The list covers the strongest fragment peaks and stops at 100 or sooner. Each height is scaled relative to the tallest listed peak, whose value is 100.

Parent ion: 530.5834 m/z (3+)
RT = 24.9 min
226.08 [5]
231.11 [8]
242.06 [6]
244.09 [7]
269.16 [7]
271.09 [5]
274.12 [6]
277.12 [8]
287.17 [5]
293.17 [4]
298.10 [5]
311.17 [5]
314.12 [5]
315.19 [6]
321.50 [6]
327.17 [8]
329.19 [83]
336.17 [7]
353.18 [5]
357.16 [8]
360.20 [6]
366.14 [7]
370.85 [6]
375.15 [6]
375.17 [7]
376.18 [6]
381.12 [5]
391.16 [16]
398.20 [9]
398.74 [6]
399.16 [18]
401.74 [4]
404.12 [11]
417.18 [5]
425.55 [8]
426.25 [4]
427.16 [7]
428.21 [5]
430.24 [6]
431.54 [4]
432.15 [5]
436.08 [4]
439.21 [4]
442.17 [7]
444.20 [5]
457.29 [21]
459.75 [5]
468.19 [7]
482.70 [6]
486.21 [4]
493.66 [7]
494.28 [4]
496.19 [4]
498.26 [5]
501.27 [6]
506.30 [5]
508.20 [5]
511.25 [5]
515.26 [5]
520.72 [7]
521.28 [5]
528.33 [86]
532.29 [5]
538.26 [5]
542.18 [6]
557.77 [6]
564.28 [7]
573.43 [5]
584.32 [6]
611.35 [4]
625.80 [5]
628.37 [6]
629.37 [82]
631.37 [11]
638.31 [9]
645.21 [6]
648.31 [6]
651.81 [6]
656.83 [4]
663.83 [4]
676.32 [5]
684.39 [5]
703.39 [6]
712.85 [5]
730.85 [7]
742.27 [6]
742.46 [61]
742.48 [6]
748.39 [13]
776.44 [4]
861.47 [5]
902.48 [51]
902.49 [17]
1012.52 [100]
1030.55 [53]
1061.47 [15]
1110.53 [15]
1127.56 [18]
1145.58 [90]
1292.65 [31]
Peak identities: no ion series assigned
Interpretation: unknown
Observed mass: 1588.728 Da

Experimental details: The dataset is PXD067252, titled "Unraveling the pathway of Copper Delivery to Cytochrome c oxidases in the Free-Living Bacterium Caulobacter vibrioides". The sample was obtained from Caulobacter vibrioides NA1000. Sample conditions: strain: NA1000; material: whole cells. Enzyme used for proteolysis: trypsin. Instrument for these spectra: timsTOF Pro.